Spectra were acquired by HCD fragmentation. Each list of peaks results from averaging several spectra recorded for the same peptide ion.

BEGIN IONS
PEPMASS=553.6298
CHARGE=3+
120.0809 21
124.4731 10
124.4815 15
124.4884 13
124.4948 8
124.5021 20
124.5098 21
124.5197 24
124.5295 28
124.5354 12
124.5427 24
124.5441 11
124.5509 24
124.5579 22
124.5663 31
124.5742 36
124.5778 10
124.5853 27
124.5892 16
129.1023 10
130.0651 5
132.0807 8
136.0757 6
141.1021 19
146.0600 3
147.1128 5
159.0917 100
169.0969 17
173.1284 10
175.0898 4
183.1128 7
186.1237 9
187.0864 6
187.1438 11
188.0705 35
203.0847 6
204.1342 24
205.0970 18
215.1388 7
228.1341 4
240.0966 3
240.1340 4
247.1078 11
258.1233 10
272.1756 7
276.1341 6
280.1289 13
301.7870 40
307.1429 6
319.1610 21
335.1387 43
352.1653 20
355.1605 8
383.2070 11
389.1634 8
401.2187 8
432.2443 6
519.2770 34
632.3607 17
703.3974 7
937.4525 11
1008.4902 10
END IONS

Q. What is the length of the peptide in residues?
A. It contains 15 residues.

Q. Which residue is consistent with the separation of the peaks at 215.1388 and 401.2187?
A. The gap equals 186.0799 and corresponds to tryptophan (W), which has a residue mass of 186.0793.

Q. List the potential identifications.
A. LTWLNVNDALSIDGK (prob. 0.99)

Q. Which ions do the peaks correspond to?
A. 147.11 y1, 204.13 y2, 319.16 y3, 432.24 y4, 519.28 y5, 632.36 y6, 703.40 y7, 215.14 b2, 401.22 b3, 129.10 y1-H2O, 186.12 y2-H2O, 383.21 b3-H2O, 187.14 a2, 159.09 Imm-W

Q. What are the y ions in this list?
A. y1, y2, y3, y4, y5, y6 and y7.

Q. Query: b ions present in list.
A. b2 and b3.